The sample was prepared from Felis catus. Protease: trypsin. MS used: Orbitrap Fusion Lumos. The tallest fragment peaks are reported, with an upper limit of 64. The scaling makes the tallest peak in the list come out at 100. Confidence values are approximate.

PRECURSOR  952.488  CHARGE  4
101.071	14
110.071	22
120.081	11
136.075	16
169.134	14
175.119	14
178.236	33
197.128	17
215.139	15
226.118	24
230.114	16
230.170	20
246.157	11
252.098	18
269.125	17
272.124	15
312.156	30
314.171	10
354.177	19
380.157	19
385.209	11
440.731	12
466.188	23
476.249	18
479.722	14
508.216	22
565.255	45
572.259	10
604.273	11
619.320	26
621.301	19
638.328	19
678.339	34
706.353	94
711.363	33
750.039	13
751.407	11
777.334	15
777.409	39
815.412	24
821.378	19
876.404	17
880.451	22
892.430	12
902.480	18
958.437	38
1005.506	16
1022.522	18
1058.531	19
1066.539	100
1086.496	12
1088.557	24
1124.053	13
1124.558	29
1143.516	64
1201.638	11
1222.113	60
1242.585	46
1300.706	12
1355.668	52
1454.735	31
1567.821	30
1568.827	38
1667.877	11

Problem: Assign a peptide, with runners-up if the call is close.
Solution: NGPQQLLEAALTQPVDPAC[Carbamidomethyl]HVLVIVGQHDSPEFAR
Chance of being right: 99%

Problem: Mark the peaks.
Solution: 1066.539 y19 2+; 706.353 y6; 1143.516 y10; 1222.113 y22 2+; 1355.668 y12; 1242.585 y11; 565.255 internal-PAC[Carbamidomethyl]HV; 958.437 y8; 1568.827 y14 isotope; 678.339 y12 2+; 711.363 y19 3+; 1454.735 y13; 1567.821 y14; 312.156 internal-PVD; 1124.558 y20 2+ isotope; 619.320 y5; 226.118 internal-PQ; 466.188 internal-PAC[Carbamidomethyl]H; 508.216 b5-NH3; 880.451 b8; 110.071 immonium H; 354.177 internal-PQQ; 638.328 b6; 821.378 y7; 621.301 b6-NH3; 380.157 b4-NH3; 902.480 y16 2+; 1022.522 b10; 252.098 b3-NH3; 269.125 b3; 197.128 internal-PV; 230.114 internal-TQ; 1005.506 b10-NH3; 272.124 internal-EAA; 215.139 internal-LT; 479.722 y8 2+; 101.071 immonium Q; 169.134 internal-PV-CO; 175.119 y1; 1124.053 y20 2+; 1086.496 y9; 751.407 b7; 120.081 immonium F; 385.209 internal-LEAA; 246.157 y2; 314.171 internal-LEA; 572.259 y10 2+